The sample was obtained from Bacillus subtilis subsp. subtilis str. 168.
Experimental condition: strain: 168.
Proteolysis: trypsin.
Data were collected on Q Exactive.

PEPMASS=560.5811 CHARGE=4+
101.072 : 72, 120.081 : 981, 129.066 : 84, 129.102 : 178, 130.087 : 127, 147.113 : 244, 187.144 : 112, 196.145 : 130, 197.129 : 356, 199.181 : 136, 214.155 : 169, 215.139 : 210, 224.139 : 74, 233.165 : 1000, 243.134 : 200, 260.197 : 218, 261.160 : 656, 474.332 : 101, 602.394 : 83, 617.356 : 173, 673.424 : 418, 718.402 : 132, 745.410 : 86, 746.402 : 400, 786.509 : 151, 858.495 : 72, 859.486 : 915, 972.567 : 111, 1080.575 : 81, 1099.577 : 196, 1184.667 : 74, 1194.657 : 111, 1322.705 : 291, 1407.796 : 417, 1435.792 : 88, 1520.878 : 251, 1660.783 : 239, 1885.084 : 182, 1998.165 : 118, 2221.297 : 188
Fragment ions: [(101.072, "a1"), (129.102, "y1-18"), (130.087, "y1-17"), (147.113, "y1"), (187.144, "y3^2"), (214.155, "a2"), (224.139, "b2-18"), (260.197, "y2"), (474.332, "y4"), (602.394, "y5"), (673.424, "y6"), (718.402, "b12-18^2"), (786.509, "y7"), (1080.575, "b9-18"), (1194.657, "b10-17"), (1322.705, "b11-18"), (1435.792, "b12-18"), (1885.084, "y16"), (1998.165, "y17")]
Putative IDs:
- QILTENRDKLELIAQTLLK - 0.99
Mods: none; Formula: C99H175N27O31; Explained intensity: 30%; Cleavages seen: 9 of 18; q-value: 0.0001; Source protein: ATP-dependent zinc metalloprotease FtsH (ftsH, P37476); Protein positions: 570-588; Neutral mass: 2238.295 Da; Stretches of unproven order: Q1-I2, T4-L12